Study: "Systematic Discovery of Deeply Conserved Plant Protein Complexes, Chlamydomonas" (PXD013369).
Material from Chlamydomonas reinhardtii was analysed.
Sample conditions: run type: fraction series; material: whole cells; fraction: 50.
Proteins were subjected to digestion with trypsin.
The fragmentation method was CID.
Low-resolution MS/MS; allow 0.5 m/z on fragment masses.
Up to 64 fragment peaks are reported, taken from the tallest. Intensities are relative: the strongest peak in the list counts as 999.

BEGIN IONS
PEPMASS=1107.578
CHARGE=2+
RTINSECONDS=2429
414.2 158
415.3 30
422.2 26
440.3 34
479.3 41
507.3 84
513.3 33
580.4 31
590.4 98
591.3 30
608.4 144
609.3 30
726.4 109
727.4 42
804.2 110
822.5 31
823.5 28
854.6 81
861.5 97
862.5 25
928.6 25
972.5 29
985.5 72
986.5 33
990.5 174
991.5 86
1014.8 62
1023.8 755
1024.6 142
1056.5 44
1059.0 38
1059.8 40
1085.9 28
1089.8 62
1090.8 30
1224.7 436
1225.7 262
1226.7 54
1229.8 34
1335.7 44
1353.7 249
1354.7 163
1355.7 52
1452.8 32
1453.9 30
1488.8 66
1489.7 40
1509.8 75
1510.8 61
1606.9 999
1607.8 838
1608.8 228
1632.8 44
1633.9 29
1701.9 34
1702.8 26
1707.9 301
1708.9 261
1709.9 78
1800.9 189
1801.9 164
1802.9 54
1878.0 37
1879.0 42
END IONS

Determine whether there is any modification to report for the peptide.
None to report.

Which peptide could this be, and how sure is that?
{"PAPAGITPGVEPAAGSDAAAVPAAR": "99%"}

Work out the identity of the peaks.
414.2 → y4
513.3 → y5
726.4 → y8
928.6 → y10
985.5 → y11
1056.5 → y12
1224.7 → y14
1353.7 → y15
1452.8 → y16
1509.8 → y17
1606.9 → y18
804.2 → y18++
1707.9 → y19
854.6 → y19++
1878.0 → y21
1023.8 → y23++
1059.0 → y24++
507.3 → b6
608.4 → b7
861.5 → b10
990.5 → b11
1229.8 → b14
1488.8 → b17
1701.9 → b20
1800.9 → b21
1335.7 → y15-H2O
590.4 → b7-H2O
972.5 → b11-H2O
479.3 → a6
580.4 → a7
415.3 → y4 isotope
609.3 → b7 isotope
727.4 → y8 isotope
862.5 → b10 isotope
986.5 → y11 isotope
991.5 → b11 isotope
1225.7 → y14 isotope
1354.7 → y15 isotope
1453.9 → y16 isotope
1489.7 → b17 isotope
1510.8 → y17 isotope
1607.8 → y18 isotope
1702.8 → b20 isotope
1708.9 → y19 isotope
1801.9 → b21 isotope
1879.0 → y21 isotope

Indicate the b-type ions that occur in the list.
b6, b7, b10, b11, b14, b17, b20 and b21.

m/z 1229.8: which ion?
At m/z 1229.8 the ion is b14, which denotes the first 14 residues (PAPAGITPGVEPAA), charge 1+.

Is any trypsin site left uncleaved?
No.